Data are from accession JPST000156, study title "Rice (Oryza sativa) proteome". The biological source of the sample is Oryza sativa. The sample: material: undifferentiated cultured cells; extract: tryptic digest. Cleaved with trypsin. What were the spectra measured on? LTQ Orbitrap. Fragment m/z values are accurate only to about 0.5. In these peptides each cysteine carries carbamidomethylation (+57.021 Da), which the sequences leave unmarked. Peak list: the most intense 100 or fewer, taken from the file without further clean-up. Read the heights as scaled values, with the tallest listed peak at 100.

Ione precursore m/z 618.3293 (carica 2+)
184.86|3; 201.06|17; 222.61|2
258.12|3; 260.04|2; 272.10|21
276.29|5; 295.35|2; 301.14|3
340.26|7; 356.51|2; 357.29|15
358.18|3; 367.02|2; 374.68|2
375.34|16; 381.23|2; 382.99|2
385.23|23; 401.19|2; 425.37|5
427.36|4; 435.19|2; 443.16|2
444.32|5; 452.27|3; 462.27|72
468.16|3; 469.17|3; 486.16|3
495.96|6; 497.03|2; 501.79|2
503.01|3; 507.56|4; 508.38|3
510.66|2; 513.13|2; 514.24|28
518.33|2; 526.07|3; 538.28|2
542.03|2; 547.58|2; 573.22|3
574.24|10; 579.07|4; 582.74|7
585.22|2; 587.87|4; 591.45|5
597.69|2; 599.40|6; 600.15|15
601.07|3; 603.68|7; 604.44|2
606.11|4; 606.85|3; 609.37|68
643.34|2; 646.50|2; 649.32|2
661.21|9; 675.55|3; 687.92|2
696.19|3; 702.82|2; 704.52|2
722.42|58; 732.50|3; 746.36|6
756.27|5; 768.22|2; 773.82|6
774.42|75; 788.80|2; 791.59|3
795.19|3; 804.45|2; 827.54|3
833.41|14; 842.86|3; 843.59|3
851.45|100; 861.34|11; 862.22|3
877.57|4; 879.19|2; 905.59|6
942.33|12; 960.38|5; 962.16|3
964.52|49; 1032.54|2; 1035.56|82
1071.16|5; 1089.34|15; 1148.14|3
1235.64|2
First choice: AEALELFSVEK
Posterior probability: 99%
Also possible: none
Modifications: none
Elemental formula: C56H90N12O19
Cleavages seen: 7 of 10
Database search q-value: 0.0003
Precursor neutral mass: 1234.644 Da
Stretches of unproven order: A1-E2, L6-F7, E10-K11
Fragment ions:
b2+	201.06
y2-H2O+	258.12
b3+	272.10
y2+	276.29
a4+ or y3-H2O+	357.29
y3+	375.34
b4+	385.23
y4-H2O+	444.32
y4+	462.27
b5+	514.24
y6+	722.42
a7+	746.36
b7+	774.42
y7-H2O+ or a8+	833.41
y7+	851.45
b8+	861.34
b8+ iso1	862.22
y8+	964.52
y9+	1035.56